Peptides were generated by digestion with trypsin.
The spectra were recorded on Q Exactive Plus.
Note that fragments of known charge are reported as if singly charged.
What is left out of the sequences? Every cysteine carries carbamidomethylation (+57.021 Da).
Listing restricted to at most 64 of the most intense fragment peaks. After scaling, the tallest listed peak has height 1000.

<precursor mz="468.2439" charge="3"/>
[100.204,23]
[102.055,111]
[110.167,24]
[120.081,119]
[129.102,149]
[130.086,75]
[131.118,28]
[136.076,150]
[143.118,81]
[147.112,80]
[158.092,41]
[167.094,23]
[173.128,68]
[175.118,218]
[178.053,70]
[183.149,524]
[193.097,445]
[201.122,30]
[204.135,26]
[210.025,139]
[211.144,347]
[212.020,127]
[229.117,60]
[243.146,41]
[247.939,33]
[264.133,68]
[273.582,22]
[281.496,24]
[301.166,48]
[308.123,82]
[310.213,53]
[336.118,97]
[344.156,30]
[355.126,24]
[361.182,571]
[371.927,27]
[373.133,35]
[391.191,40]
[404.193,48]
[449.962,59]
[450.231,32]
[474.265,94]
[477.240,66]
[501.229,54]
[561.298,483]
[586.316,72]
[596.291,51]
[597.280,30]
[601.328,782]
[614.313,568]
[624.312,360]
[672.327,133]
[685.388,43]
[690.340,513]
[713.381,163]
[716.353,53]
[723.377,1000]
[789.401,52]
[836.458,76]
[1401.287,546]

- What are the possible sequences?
  KNEEIVESLGER (confidence 0.99)

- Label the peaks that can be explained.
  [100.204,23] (?)
[102.055,111] (imm. E)
[110.167,24] (?)
[120.081,119] (?)
[129.102,149] (?)
[130.086,75] (?)
[131.118,28] (?)
[136.076,150] (?)
[143.118,81] (?)
[147.112,80] (?)
[158.092,41] (y1-NH3)
[167.094,23] (?)
[173.128,68] (?)
[175.118,218] (y1)
[178.053,70] (?)
[183.149,524] (?)
[193.097,445] (?)
[201.122,30] (?)
[204.135,26] (?)
[210.025,139] (?)
[211.144,347] (?)
[212.020,127] (?)
[229.117,60] (?)
[243.146,41] (b2)
[247.939,33] (?)
[264.133,68] (?)
[273.582,22] (?)
[281.496,24] (?)
[301.166,48] (?)
[308.123,82] (?)
[310.213,53] (?)
[336.118,97] (?)
[344.156,30] (y3-NH3)
[355.126,24] (int. NEE-H2O)
[361.182,571] (y3)
[371.927,27] (?)
[373.133,35] (int. NEE)
[391.191,40] (?)
[404.193,48] (?)
[449.962,59] (?)
[450.231,32] (?)
[474.265,94] (y4)
[477.240,66] (?)
[501.229,54] (b4)
[561.298,483] (y5)
[586.316,72] (a5)
[596.291,51] (?)
[597.280,30] (b5-NH3)
[601.328,782] (?)
[614.313,568] (b5)
[624.312,360] (?)
[672.327,133] (y6-H2O)
[685.388,43] (a6)
[690.340,513] (y6)
[713.381,163] (b6)
[716.353,53] (?)
[723.377,1000] (?)
[789.401,52] (y7)
[836.458,76] (?)
[1401.287,546] (?)